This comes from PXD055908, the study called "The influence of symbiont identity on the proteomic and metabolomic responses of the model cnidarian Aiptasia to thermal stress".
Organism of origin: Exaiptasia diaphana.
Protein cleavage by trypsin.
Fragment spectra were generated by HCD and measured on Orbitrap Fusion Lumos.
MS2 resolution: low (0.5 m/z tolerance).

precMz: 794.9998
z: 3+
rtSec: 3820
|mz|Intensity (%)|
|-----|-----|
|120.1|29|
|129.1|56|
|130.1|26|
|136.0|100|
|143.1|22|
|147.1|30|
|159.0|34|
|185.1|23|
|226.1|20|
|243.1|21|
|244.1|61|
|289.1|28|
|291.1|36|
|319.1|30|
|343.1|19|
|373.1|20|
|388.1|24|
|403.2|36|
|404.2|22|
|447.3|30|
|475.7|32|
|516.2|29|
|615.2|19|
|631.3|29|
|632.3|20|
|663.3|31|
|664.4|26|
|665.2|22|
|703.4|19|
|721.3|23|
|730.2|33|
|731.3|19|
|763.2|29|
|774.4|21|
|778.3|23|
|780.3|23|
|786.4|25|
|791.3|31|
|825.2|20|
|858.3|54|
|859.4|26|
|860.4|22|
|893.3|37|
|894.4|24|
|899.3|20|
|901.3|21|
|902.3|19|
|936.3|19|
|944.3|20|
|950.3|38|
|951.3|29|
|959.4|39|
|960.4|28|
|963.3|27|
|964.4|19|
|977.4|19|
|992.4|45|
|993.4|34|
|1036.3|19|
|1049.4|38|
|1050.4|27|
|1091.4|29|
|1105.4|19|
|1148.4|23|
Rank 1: (+57.02)-NFAC(+57.02)DC(+57.02)YGTDYTGAVC(+57.02)QVPK
Confidence in the match: weak, 60%
Other candidates: nothing close
What each peak is: imm. Y 136.0; y2 244.1; y1-18 129.1; y8 858.3; y9 959.4; a2 291.1; y6 730.2; y1 147.1; b2 319.1; b12(2+) 763.2; y5 or b10(2+) 631.3; imm. F 120.1; y9 M+1 960.4; y8 M+1 859.4; y14(2+) 780.3; b3-17 373.1; y2-18 226.1; b6 825.2; y6 M+1 731.3; y3 343.1